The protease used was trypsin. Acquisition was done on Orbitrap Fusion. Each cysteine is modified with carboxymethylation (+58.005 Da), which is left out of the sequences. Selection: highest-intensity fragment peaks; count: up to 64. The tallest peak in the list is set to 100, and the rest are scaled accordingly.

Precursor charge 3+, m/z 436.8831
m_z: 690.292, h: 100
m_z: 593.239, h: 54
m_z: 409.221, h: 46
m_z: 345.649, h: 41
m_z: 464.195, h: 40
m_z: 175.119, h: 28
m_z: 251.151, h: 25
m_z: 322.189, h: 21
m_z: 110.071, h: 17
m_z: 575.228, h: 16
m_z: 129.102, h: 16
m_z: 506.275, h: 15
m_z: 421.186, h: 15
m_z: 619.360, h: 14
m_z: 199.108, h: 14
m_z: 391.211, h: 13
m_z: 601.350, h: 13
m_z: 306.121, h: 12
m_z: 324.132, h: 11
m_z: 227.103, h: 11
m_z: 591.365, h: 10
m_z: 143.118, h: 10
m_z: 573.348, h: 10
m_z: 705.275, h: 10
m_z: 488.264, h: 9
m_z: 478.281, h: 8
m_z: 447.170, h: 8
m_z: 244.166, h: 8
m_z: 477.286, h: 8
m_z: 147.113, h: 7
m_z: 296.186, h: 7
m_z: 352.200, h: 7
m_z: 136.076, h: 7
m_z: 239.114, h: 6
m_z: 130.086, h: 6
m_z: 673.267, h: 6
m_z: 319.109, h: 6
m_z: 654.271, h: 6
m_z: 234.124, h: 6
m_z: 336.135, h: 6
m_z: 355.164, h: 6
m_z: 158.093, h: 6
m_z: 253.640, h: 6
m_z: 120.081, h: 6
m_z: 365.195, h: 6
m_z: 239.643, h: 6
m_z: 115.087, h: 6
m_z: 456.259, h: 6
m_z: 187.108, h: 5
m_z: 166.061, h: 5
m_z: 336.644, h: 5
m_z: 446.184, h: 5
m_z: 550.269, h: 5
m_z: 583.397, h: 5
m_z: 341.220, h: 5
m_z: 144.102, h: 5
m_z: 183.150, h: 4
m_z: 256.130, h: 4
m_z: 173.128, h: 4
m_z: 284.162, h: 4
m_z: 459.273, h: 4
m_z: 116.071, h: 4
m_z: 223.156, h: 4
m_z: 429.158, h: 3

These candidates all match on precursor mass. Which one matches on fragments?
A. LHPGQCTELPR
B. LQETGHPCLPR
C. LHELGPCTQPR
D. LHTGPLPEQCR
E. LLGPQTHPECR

Answer: D
Ion types: b and y; matched: 2 for A, 1 for B, 2 for C, 12 for D and 2 for E.

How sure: confident
Marked peaks: 110.071 imm. H | 158.093 y1-17 | 175.119 y1 | 199.108 PE-28 internal | 223.156 a2 | 227.103 PE internal | 239.114 HT internal | 251.151 b2 | 253.640 b5^2 | 256.130 TGP internal | 319.109 y2-17 | 336.135 y2 | 336.644 y5-18^2 | 345.649 y5^2 | 352.200 b3 | 355.164 PEQ internal | 391.211 b4-18 | 409.221 b4 | 446.184 y3-18 | 447.170 y3-17 | 464.195 y3 | 478.281 a5 | 488.264 b5-18 | 506.275 b5 | 575.228 y4-18 | 591.365 a6 | 593.239 y4 | 601.350 b6-18 | 619.360 b6 | 673.267 y5-17 | 690.292 y5